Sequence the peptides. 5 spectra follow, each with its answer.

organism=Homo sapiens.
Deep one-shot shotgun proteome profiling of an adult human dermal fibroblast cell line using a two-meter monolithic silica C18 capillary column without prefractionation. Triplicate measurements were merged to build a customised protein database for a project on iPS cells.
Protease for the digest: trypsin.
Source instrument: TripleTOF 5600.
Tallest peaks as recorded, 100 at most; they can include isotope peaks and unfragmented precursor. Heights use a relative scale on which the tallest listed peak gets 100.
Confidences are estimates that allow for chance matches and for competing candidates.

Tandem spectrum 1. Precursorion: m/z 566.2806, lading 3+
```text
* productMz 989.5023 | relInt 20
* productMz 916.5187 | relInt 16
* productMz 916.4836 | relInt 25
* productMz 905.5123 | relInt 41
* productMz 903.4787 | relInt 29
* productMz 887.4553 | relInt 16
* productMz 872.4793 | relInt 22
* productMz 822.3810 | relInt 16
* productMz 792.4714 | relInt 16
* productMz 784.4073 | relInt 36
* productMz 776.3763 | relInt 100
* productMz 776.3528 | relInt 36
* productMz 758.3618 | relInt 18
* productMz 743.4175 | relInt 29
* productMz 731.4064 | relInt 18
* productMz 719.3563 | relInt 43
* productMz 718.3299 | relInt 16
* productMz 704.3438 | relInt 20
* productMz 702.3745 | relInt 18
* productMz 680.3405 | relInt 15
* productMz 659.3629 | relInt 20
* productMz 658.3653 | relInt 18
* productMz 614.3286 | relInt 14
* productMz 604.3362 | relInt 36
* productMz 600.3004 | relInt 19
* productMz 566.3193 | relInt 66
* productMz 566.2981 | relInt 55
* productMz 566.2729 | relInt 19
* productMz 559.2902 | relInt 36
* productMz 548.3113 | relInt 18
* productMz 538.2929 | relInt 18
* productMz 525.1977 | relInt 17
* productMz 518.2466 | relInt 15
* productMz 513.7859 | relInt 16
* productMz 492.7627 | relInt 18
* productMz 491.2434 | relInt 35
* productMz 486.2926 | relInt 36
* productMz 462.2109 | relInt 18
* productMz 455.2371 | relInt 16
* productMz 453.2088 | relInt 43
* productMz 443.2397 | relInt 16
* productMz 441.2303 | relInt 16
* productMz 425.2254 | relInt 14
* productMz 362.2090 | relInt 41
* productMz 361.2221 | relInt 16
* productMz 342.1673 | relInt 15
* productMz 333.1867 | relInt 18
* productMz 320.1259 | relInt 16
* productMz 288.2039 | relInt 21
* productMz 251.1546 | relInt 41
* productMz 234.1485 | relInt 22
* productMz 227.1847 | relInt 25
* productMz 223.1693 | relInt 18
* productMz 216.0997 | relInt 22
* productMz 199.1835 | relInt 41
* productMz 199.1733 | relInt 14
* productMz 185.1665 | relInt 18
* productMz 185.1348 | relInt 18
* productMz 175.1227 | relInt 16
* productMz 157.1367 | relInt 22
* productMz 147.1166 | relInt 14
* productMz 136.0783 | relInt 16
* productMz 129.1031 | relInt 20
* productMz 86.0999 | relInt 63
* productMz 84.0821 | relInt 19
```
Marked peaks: 147.12: y1+; 234.15: y2+; 362.21: y4+; 491.24: y5+; 604.34: y6+; 719.36: y7+; 776.38: y8+; 989.50: y10+; 548.31: b5+; 822.38: b7+; 129.10: y1-H2O+; 758.36: y8-H2O+; 199.18: a2+; 216.10: internal-GAS; 84.08: imm. K-NH3; 86.10: imm. L/I; 136.08: imm. Y
Proposed peptides:
1. LIASYC[Carbamidomethyl]NVGDIEGASK (99%)
Mods: carbamidomethylation on C6
Theoretical neutral mass: 1695.8138 Da
Protein's organism: Homo sapiens
Precursor neutral mass: 1695.820 Da

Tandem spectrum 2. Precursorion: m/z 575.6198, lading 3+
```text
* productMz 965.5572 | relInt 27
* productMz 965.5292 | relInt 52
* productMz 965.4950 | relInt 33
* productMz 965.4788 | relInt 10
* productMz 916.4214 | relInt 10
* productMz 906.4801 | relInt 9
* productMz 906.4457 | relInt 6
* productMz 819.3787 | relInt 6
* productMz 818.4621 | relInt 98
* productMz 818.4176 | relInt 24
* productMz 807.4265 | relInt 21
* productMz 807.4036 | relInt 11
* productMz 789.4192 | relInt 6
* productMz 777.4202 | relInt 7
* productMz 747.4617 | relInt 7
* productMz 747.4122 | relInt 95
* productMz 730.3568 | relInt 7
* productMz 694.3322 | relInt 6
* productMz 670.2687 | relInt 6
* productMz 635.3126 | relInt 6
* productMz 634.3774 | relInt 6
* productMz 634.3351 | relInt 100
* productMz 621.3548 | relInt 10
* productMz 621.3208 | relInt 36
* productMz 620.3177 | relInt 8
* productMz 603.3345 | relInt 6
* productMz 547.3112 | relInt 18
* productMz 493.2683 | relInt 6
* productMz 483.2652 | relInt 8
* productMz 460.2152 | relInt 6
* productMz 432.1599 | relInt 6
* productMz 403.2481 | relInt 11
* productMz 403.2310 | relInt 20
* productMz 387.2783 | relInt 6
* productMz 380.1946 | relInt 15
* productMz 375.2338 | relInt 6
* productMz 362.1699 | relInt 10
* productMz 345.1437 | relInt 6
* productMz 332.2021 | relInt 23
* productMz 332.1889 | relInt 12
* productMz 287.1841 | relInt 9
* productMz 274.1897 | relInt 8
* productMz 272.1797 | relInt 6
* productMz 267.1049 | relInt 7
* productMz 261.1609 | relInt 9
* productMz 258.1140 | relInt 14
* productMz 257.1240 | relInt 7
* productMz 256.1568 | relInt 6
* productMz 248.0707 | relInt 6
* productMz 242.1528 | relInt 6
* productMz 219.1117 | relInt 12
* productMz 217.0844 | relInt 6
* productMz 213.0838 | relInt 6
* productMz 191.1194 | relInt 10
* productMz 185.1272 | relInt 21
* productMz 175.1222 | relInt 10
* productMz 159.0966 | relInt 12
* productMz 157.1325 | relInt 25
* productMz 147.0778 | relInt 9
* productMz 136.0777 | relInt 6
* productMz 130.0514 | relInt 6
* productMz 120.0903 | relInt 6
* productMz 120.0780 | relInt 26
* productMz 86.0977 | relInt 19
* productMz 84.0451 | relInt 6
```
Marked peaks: 147.08: y1+; 362.17: y3+; 819.38: y7+; 267.10: b2+; 380.19: b3+; 493.27: b4+; 621.32: b5+; 807.40: b6+; 906.48: b7+; 130.05: y1-NH3+; 257.12: y2-H2O+; 345.14: y3-NH3+; 603.33: b5-H2O+; 789.42: b6-H2O+; 84.05: imm. E-H2O; 86.10: imm. L/I
Proposed peptides:
1. HEILQWVLQTDSQQ (90%)
Mods: none
Theoretical neutral mass: 1723.8529 Da
Protein's organism: Homo sapiens
Precursor neutral mass: 1723.838 Da

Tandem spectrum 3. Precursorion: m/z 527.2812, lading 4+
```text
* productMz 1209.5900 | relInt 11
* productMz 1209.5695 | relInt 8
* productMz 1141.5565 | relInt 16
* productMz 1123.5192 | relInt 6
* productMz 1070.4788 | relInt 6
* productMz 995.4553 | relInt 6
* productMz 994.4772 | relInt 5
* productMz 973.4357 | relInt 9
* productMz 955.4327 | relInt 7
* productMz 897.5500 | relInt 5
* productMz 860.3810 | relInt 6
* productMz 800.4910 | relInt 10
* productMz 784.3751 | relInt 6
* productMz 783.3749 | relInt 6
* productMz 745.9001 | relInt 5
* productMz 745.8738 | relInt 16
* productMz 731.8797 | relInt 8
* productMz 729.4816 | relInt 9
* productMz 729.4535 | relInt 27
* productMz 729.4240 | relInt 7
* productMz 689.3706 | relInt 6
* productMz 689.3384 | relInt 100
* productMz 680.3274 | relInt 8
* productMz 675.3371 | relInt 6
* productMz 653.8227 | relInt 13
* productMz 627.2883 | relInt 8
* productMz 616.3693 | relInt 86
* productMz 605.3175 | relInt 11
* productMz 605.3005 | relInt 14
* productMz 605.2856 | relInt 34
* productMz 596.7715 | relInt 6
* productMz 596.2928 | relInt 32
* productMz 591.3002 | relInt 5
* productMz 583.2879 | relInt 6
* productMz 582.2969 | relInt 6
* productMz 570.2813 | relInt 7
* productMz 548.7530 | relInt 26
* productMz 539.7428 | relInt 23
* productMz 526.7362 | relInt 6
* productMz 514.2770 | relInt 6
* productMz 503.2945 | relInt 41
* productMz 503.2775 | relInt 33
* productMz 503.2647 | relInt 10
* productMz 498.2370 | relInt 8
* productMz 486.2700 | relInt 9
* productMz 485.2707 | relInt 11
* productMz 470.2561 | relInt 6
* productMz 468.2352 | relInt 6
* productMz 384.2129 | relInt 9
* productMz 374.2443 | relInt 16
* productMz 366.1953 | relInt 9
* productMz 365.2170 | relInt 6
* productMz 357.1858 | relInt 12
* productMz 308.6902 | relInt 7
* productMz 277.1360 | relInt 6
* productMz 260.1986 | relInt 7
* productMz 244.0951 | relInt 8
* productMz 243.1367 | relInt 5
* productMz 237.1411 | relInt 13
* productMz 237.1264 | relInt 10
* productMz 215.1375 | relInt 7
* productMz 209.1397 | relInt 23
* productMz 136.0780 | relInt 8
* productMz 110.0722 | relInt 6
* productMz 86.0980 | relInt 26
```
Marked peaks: 260.20: y2+; 374.24: y3+; 503.28: y4+; 616.37: y5+; 308.69: y5++; 729.45: y6+; 800.49: y7+; 897.55: y8+; 570.28: b4+; 995.46: b9+; 498.24: b9++; 548.75: b10++; 1209.59: b11+; 605.30: b11++; 653.82: b12++; 689.34: b13++; 745.87: b14++; 485.27: y4-H2O+; 243.14: y4-H2O++; 366.20: b3-H2O+; 539.74: b10-H2O++; 596.29: b11-H2O++; 680.33: b13-H2O++; 209.14: a2+; 244.10: internal-EN; 86.10: imm. L/I; 110.07: imm. H
Proposed peptides:
1. HVFWGSGSHTLPALLENLK (99%)
Mods: none
Theoretical neutral mass: 2105.1058 Da
Protein's organism: Homo sapiens
Precursor neutral mass: 2105.096 Da

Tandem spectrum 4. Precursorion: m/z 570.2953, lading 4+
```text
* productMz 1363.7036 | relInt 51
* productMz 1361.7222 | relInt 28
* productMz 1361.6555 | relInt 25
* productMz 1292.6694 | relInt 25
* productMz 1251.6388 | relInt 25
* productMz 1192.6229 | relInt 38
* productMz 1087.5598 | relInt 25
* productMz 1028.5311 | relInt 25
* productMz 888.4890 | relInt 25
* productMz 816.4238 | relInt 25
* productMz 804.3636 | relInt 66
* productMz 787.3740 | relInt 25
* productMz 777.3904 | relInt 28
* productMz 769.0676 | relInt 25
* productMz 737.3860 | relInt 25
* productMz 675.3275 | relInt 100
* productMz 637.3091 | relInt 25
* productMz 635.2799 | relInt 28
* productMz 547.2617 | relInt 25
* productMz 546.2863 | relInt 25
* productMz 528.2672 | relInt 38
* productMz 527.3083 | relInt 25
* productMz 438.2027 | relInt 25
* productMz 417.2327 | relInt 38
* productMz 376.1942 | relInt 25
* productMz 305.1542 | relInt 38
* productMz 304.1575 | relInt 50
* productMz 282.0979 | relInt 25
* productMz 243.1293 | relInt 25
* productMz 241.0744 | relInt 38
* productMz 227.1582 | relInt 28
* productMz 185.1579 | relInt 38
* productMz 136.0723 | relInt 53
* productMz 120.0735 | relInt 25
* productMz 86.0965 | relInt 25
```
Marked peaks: 304.16: y2+; 546.29: y4+; 675.33: y5+; 804.36: y6+; 1087.56: y9+; 1363.70: y11+; 1361.72: b12+; 86.10: imm. L/I
Proposed peptides:
1. LVMASLYHIYVALEEEIER (90%)
Mods: none
Theoretical neutral mass: 2277.1715 Da
Protein's organism: Homo sapiens
Precursor neutral mass: 2277.152 Da

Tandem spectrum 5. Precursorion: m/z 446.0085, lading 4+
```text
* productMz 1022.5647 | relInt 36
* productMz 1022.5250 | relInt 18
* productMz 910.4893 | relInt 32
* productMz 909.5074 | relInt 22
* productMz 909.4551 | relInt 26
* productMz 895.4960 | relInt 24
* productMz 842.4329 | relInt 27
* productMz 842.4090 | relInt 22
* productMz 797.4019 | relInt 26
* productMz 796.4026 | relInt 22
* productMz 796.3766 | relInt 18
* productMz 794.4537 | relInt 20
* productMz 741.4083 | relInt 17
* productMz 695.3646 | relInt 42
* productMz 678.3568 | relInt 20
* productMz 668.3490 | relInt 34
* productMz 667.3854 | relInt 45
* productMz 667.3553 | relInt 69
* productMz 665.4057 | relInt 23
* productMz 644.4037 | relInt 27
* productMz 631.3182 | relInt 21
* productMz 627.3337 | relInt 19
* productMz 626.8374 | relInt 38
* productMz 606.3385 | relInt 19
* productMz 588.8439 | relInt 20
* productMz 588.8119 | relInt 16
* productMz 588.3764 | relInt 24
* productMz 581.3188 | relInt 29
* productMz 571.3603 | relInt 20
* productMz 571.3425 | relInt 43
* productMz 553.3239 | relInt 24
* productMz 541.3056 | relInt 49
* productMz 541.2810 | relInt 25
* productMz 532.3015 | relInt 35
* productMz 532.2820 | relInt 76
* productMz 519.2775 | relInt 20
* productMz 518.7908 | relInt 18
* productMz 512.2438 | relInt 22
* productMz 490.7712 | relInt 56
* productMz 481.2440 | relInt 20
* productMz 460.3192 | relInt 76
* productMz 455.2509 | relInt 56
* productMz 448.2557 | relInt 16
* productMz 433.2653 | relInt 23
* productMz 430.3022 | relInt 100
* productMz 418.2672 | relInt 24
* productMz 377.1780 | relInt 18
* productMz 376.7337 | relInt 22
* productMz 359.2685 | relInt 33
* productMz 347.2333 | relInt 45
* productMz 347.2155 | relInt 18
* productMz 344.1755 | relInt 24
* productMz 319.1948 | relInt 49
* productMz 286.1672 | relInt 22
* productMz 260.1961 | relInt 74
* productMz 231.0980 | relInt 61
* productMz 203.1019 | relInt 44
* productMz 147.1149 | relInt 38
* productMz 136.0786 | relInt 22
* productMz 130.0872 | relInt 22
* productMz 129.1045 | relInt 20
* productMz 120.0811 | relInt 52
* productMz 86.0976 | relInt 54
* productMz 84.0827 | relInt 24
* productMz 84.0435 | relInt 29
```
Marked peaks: 147.11: y1+; 260.20: y2+; 359.27: y3+; 430.30: y4+; 644.40: y6+; 231.10: b2+; 344.18: b3+; 895.50: b8+; 448.26: b8++; 626.84: b11++; 130.09: y1-NH3+; 667.36: b12-H2O++; 203.10: a2+; 84.04: imm. E-H2O; 86.10: imm. L/I; 627.33: b11++ iso1
Proposed peptides:
1. TELLQRPGIEDVAVLK (99%)
Mods: none
Theoretical neutral mass: 1780.0094 Da
Protein's organism: Homo sapiens
Precursor neutral mass: 1780.005 Da